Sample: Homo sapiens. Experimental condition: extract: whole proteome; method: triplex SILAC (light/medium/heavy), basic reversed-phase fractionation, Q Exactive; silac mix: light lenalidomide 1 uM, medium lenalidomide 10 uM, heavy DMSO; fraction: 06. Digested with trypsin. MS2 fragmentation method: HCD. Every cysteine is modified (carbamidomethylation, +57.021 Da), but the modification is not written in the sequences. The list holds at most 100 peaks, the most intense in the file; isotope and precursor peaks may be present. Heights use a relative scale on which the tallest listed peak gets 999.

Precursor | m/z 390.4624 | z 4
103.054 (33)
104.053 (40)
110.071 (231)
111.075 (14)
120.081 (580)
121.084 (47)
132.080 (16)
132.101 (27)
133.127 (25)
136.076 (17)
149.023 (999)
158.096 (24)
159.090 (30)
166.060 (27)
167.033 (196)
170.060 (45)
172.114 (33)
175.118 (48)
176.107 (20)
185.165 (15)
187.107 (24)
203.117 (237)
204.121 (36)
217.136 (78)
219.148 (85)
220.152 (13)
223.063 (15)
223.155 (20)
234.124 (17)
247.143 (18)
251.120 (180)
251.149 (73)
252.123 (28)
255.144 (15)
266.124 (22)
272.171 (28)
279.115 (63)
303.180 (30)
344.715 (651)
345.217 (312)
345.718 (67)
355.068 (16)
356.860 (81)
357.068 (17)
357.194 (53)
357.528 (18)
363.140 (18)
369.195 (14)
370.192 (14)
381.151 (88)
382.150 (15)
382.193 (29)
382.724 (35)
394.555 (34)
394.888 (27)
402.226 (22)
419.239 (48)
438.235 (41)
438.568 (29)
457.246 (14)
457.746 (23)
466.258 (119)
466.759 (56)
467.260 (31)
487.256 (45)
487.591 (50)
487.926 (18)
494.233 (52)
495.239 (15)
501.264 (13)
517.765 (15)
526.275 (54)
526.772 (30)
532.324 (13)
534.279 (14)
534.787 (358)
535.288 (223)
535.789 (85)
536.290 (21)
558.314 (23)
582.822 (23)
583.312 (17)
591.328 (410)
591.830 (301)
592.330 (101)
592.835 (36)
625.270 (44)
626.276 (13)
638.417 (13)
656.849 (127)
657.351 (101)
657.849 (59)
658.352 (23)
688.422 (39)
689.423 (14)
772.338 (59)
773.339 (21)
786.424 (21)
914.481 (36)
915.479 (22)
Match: VFMLHQDLRFPR (confidence 0.99)
Mods: none | Calculated mass: 1557.8238 Da | Error: -2.1 ppm | Intensity explained: 70% | Cleavages seen: 10 of 11 | Taxon: Homo sapiens | Residues the ladder does not order: L8-R9
Peak annotations: imm M 104.053; imm H 110.071; imm H+i 111.075; imm F 120.081; imm F+i 121.084; y1 175.118; a2 219.148; a2+i 220.152; int LH-28 223.155; b2 247.143; int FM-28 251.120; int LH 251.149; int FM-28+i 252.123; y2-17 255.144; int HQ 266.124; y2 272.171; int FM 279.115; y5^2 344.715; y5^2+i 345.217; y5^2+2i 345.718; y8^3 356.860; y8^3+i 357.194; y8^3+2i 357.528; int HQD 381.151; int HQD+i 382.150; y9^3 394.555; y9^3+i 394.888; y6^2 402.226; y3 419.239; y10^3 438.235; y10^3+i 438.568; y7-17^2 457.746; y7^2 466.258; y7^2+i 466.759; y7^2+2i 467.260; y11^3 487.256; y11^3+i 487.591; y11^3+2i 487.926; int LHQD 494.233; int LHQD+i 495.239; y8-17^2 526.275; y8-17^2+i 526.772; y8^2 534.787; y8^2+i 535.288; y8^2+2i 535.789; y8^2+3i 536.290; y4-17 558.314; y9^2 591.328; y9^2+i 591.830; y9^2+2i 592.330; y9^2+3i 592.835; y10^2 656.849; y10^2+i 657.351; y10^2+2i 657.849; y10^2+3i 658.352; y5 688.422; y5+i 689.423; y6-17 786.424; y7-17 914.481; y7-17+i 915.479